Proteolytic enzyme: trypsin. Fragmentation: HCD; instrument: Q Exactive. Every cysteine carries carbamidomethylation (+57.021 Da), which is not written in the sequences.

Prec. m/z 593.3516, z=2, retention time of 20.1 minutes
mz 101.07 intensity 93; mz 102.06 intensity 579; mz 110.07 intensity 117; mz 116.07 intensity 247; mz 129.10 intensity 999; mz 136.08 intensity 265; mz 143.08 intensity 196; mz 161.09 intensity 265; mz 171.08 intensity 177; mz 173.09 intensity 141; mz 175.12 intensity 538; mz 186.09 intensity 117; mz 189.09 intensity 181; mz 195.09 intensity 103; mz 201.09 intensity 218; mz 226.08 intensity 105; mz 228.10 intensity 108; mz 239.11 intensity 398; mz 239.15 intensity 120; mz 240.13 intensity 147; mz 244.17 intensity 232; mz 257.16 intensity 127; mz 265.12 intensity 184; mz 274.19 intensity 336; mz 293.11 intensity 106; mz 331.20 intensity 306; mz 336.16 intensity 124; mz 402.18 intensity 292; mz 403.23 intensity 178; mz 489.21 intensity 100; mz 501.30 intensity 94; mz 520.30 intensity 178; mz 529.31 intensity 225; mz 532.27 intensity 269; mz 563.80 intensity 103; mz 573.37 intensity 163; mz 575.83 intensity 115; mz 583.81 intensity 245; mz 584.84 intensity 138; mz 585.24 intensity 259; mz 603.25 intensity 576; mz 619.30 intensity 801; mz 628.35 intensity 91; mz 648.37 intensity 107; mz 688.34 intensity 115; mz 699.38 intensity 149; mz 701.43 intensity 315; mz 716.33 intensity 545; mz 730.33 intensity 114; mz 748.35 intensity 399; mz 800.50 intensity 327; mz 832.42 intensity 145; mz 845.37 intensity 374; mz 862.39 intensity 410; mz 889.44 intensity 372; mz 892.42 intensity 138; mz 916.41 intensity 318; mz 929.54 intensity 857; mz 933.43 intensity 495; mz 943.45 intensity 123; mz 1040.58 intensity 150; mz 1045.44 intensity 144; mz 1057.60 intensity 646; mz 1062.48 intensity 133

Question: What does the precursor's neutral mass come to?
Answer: Multiplying (m/z − 1.00728) by 2 gives a neutral mass of 1184.689 Da.

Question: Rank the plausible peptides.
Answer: KQEVQTAILR
Match probability: 99%

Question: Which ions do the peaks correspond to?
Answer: immonium Q = 101.07, immonium E = 102.06, y1 = 175.12, b2-H2O = 239.15, b2-NH3 = 240.13, b2 = 257.16, y9-H2O++ = 520.30, y9++ = 529.31, y5 = 573.37, y6 = 701.43, y7 = 800.50, y8 = 929.54, y9-NH3 = 1040.58, y9 = 1057.60